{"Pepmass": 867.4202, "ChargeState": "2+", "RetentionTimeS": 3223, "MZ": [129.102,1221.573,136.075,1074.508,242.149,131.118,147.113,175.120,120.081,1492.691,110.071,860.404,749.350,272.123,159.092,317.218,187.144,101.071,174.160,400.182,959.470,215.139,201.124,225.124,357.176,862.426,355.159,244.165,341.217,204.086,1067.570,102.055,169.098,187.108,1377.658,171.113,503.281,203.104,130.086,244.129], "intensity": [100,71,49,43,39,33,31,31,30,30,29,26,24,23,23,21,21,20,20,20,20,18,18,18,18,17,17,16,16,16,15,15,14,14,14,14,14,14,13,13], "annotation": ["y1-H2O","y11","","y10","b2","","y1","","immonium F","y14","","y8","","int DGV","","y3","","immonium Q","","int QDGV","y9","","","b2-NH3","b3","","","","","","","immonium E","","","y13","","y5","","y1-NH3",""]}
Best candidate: IQDGVFDVNNEAN[+0.9840]GIK [very likely]
PTMs: deamidation on N13
Bonds covered: 9 of 15
Observed mass: 1732.826 Da
Order not fixed by the main ion series: I1-Q2, G4-V5, N9-E11, A12-N13, G14-I15

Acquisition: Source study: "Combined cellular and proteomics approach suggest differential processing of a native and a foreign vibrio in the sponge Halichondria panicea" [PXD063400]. Experimental condition: organism: Halichondria panicea; material: dissociated sponge cells. The peptides come from proteins digested with trypsin. Acquisition details: instrument Q Exactive Plus, fragmentation HCD.